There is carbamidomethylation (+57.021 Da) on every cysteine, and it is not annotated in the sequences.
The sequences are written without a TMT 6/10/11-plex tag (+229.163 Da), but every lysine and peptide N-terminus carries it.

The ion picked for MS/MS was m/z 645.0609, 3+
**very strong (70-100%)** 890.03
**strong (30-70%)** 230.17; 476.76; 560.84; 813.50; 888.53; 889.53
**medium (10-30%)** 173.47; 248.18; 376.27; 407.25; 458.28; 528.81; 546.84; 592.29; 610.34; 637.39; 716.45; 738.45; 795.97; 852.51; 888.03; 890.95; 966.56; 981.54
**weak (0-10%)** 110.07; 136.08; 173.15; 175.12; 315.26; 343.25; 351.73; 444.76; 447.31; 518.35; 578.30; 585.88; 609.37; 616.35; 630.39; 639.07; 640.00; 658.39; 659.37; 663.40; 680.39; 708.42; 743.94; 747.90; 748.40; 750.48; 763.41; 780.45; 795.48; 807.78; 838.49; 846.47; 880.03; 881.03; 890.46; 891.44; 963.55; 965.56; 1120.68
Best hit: LDGTFKPPTAAK
Estimated confidence: near certain
Modified residues: only the fixed ones
Formula: C81[13C]12H152N17[15N]3O23
Precursor mass error: -2.3 ppm
Bonds covered: 9 of 11
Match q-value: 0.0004
Protein match: U2 small nuclear ribonucleoprotein B'-like protein (CTHT_0054050, G0SBL9)
Measured neutral mass: 1932.161 Da
Residues the ladder does not order: G3-T4, P8-T9
Annotated peaks:
230.17  cleaved tag
315.26  a1
343.25  b1
376.27  y1
407.25  y6^2
447.31  y2
458.28  b2
518.35  y3
560.84  b6^2
585.88  y7^2
609.37  b7^2
616.35  b4
663.40  int GTFK
708.42  b9^2
716.45  y5
738.45  y10^2
743.94  b10^2
763.41  b5
795.48  y6-18
795.97  y11^2
813.50  y6
1120.68  b6

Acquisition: Taxon: Thermochaetoides thermophila. Enzyme used for proteolysis: trypsin. Setup: Q Exactive Plus, HCD.